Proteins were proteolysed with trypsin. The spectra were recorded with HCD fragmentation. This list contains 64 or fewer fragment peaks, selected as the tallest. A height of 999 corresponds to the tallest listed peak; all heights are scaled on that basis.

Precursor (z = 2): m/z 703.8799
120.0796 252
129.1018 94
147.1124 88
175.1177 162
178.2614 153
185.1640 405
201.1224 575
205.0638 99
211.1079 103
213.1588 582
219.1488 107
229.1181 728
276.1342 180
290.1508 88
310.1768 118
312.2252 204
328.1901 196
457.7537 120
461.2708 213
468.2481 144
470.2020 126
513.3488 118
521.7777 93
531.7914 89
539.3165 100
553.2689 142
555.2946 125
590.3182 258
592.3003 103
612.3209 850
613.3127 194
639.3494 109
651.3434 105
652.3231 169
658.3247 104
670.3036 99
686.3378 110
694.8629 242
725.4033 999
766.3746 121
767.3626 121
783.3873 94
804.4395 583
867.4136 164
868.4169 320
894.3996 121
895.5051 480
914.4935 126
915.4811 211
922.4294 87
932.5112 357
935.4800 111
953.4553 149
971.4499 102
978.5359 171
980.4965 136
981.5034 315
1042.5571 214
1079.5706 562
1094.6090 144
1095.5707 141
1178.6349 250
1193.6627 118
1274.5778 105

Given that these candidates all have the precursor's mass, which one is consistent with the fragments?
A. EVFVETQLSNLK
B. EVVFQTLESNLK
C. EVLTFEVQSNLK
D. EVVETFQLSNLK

Option B. Per candidate, the matched b and y ions number 6 for A, 10 for B, 6 for C and 7 for D.

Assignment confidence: confident
Fragment assignments:
120.0796,imm(F)
129.1018,y1-H2O
147.1124,y1
201.1224,a2
211.1079,b2-H2O
229.1181,b2
310.1768,b3-H2O
328.1901,b3
457.7537,y8-H2O 2+
461.2708,y4
590.3182,y5
639.3494,y11 2+
686.3378,b6-H2O
694.8629,precursor-H2O 2+
804.4395,y7
914.4935,y8-H2O
915.4811,y8-NH3
932.5112,y8
1079.5706,y9
1178.6349,y10